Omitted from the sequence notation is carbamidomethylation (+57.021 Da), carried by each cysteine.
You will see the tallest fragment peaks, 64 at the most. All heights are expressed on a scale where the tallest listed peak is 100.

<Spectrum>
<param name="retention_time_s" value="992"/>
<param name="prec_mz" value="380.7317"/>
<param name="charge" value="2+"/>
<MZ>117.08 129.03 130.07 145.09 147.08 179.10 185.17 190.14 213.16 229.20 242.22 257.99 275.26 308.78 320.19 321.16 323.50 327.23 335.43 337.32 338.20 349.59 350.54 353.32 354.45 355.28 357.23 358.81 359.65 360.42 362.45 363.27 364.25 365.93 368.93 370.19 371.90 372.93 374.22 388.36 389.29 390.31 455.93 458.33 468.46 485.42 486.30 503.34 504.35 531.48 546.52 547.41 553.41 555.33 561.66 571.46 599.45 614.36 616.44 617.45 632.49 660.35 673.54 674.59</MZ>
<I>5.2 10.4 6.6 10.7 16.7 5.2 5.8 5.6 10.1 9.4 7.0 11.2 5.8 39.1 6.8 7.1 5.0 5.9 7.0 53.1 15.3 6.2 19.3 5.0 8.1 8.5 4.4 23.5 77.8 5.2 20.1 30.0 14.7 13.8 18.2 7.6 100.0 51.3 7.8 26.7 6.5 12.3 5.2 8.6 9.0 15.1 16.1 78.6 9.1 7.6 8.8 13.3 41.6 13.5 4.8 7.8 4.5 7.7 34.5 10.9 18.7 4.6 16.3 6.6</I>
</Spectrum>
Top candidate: SGLDLKK (confident)
Formula: C33H61N9O11
Precursor mass error: -0.3 ppm
Share of listed intensity explained: 44%
Cleavages seen: 6 of 6
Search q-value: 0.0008
Protein match: Uncharacterized protein YusI (yusI, O32175)
Location: 50-56
Species: Bacillus subtilis
Matched peaks: 147.08 [y1], 275.26 [y2], 388.36 [y3], 503.34 [y4], 616.44 [y5], 308.78 [y5^2], 673.54 [y6], 337.32 [y6^2], 145.09 [b2], 486.30 [b5], 614.36 [b6], 599.45 [y5-17], 355.28 [b4-18], 117.08 [a2], 458.33 [a5], 371.90 [parent-18^2], 389.29 [y3 M+1], 504.35 [y4 M+1], 617.45 [y5 M+1], 674.59 [y6 M+1]

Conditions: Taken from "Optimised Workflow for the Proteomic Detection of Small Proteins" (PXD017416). organism=Bacillus subtilis subsp. subtilis str. 168. Sample conditions: strain: 168 trp+; material: cells; extract: Lys-C digest; method: LTQ Orbitrap Elite, CID. Fragmentation | CID. MS2 resolution: low (0.5 m/z tolerance).